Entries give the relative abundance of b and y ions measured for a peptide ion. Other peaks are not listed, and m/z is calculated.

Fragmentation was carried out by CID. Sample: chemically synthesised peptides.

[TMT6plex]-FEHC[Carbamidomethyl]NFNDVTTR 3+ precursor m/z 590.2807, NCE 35
175.119 2 y1
276.167 5 y2
322.174 29 b3++
377.239 34 b1
402.189 34 b4++
426.714 3 y7++
459.210 49 b5++
476.283 66 y4
506.281 49 b2
532.745 61 b6++
563.751 54 y9++
591.310 1 y5
632.280 5 y10++
643.340 100 b3
647.280 82 b8++
696.814 5 b9++
705.353 67 y6
747.338 2 b10++
797.862 3 b11++
803.371 9 b4
852.421 50 y7
917.414 2 b5
966.464 32 y8
1126.495 4 y9

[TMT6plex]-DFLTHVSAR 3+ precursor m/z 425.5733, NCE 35
167.098 2 y3++
175.119 13 y1
246.156 6 y2
285.161 85 y5++
333.188 98 y3
335.685 29 y6++
345.197 30 b1
392.227 3 y7++
432.257 100 y4
465.761 39 y8++
471.766 29 b6++
492.266 28 b2
515.282 8 b7++
550.801 4 b8++
569.315 40 y5
605.350 41 b3
670.363 13 y6
706.397 60 b4
843.456 3 b5

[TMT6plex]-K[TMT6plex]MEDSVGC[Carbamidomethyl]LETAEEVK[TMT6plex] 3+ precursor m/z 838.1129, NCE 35
376.276 19 y1
424.259 4 b3++
475.344 19 y2
481.773 45 b4++
525.289 10 b5++
574.823 13 b6++
587.428 3 b1
603.334 11 b7++
604.387 22 y3
682.850 2 y10++
683.349 40 b8++
718.469 1 b2
732.384 2 y11++
733.429 36 y4
739.891 33 b9++
804.466 100 y5
847.511 2 b3
854.936 26 b11++
890.455 24 b12++
905.514 34 y6
954.976 35 b13++
962.538 10 b4
963.455 4 y15++
1019.497 42 b14++
1034.557 19 y7
1049.570 3 b5
1069.031 25 b15++
1147.641 8 y8
1148.639 11 b6
1205.660 4 b7
1307.671 2 y9
1364.693 6 y10
1365.691 5 b8
1478.775 2 b9
1550.793 6 y12
1607.817 2 b10

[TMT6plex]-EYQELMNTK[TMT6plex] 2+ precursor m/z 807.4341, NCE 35
359.213 45 b1
376.276 33 y1
477.323 31 y2
522.276 33 b2
546.800 1 y7++
591.366 58 y3
650.335 45 b3
722.407 77 y4
779.377 100 b4
835.491 74 y5
892.461 78 b5
964.534 50 y6
1023.502 56 b6
1092.592 45 y7
1137.545 38 b7
1238.592 26 b8
1255.655 78 y8

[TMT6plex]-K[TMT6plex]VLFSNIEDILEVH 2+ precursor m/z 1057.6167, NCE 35
497.272 1 y4
587.428 3 b1
610.356 2 y5
630.908 4 b7++
686.497 3 b2
695.429 7 b8++
725.383 1 y6
752.942 71 b9++
799.581 3 b3
809.484 32 b10++
866.026 19 b11++
930.548 100 b12++
946.649 3 b4
980.082 37 b13++
1033.681 1 b5
1147.724 2 b6
1260.808 3 b7
1389.851 4 b8
1504.878 9 b9
1617.962 5 b10
1731.046 4 b11
1860.088 6 b12
1959.157 5 b13

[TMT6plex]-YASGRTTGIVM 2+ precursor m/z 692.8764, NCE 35
249.127 4 y2
382.716 7 b5++
393.234 16 b1
419.232 3 y4
433.240 4 b6++
461.245 2 y9++
464.271 9 b2
483.764 3 b7++
496.763 1 y10++
512.275 22 b8++
551.303 7 b3
568.817 81 b9++
608.324 4 b4
618.351 100 b10++
621.328 3 y6
764.425 3 b5
834.450 8 y8
865.473 1 b6
921.482 16 y9
966.521 1 b7
992.519 30 y10
1023.542 3 b8
1136.626 12 b9
1235.695 2 b10